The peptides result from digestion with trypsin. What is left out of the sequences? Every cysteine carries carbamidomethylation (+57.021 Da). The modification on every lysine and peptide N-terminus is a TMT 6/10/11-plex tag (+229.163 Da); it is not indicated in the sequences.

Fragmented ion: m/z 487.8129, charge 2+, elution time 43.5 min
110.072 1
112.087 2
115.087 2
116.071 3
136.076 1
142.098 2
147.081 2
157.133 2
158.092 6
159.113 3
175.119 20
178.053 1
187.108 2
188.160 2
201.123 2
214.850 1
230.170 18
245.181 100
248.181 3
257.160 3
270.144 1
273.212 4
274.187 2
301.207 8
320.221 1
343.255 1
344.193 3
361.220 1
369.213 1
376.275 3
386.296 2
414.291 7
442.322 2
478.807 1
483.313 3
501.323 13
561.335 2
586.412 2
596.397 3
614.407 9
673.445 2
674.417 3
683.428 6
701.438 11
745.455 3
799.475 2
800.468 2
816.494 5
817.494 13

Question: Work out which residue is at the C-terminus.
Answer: R, that is, arginine.

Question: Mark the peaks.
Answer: y1 +R = 175.119; y2 +V = 274.187; y3 +S = 361.220; y5 +SL = 561.335; y6 +I = 674.417; b1 +A = 301.207; b2 +I = 414.291; b3 +S = 501.323; b4 +L = 614.407; b5 +S = 701.438; y1-17 = 158.092; y2-17 = 257.160; y3-17 = 344.193; b3-18 = 483.313; b4-18 = 596.397; b5-18 = 683.428; a1 = 273.212; a2 = 386.296; a4 = 586.412; a5 = 673.445; p-18(2+) = 478.807; imm(R-17) = 112.087; intact tag = 230.170

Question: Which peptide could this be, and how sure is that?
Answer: AISLSVR (99%)

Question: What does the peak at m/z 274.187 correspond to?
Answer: What appears at m/z 274.187 is y2, namely the last 2 residues (VR), charge 1+.